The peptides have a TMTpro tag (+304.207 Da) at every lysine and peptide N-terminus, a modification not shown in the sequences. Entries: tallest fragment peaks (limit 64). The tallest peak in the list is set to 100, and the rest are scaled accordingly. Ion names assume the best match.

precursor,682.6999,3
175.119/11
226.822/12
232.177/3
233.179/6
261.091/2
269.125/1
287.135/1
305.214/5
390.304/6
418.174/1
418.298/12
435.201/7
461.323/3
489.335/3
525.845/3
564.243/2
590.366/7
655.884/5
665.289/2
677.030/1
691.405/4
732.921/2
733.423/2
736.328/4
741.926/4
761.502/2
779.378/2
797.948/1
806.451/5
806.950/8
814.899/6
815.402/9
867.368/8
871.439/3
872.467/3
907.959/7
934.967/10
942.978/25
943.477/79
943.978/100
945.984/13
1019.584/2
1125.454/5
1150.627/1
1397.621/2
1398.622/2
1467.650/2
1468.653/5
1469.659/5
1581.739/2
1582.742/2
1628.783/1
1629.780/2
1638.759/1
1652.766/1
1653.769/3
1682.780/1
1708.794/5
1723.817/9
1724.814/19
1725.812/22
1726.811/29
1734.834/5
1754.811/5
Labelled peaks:
ion	m/z
b1	418.30
y1	175.12
y11^2 M+1	815.40
b9^2 M+1	806.95
y7	867.37
y3	435.20
b5^2	590.37
y11^2	814.90
a1	390.30
b6^2	655.88
whole tag	305.21
y9	1125.45
b9^2	806.45
y6	736.33
b7^2	691.41
b8^2	741.93
b3^2	461.32
b2	489.34
b4^2	525.85
y10^2	779.38
y5	665.29
b8-H2O^2 M+1	733.42
y11 M+1	1629.78
b8-H2O^2	732.92
y4	564.24
y2-NH3	287.14
precursor-NH3^3	677.03
y3-NH3	418.17
y11	1628.78
What it could be:
* IAKEEMATEMER [99%]
Molecular formula: C74[13C]14H150N18[15N]4O28S2
Monoisotopic mass: 2045.0782 Da
Precursor mass error: -0.2 ppm
Share of listed intensity explained: 26%
Cleavages seen: 10 of 11
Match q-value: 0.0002
Observed mass: 2045.078 Da
Order not fixed by the main ion series: M10-E11

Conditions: The protein sample was treated with trypsin for digestion. Note that the instrument was Orbitrap Fusion Lumos.